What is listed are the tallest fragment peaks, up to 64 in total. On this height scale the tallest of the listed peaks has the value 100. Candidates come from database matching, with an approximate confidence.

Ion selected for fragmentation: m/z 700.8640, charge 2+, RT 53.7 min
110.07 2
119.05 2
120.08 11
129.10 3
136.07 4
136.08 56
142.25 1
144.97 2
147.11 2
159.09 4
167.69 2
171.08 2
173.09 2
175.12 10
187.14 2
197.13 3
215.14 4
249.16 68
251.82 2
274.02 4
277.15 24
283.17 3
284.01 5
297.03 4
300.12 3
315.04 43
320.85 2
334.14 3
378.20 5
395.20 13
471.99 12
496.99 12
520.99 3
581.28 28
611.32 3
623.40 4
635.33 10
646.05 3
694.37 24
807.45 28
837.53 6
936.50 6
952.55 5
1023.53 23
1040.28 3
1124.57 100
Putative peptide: YITSEILWGYR, probability 99%
Organism: Homo sapiens
Fragment assignments:
- 175.12: y1
- 395.20: y3
- 581.28: y4
- 694.37: y5
- 807.45: y6
- 936.50: y7
- 1023.53: y8
- 1124.57: y9
- 277.15: b2
- 378.20: b3
- 249.16: a2
- 187.14: IT-CO internal
- 197.13: IT-H2O internal
- 215.14: IT internal
- 136.08: imm(Y)
- 159.09: imm(W)

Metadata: The sample under study is from Homo sapiens. Fragmentation type: HCD.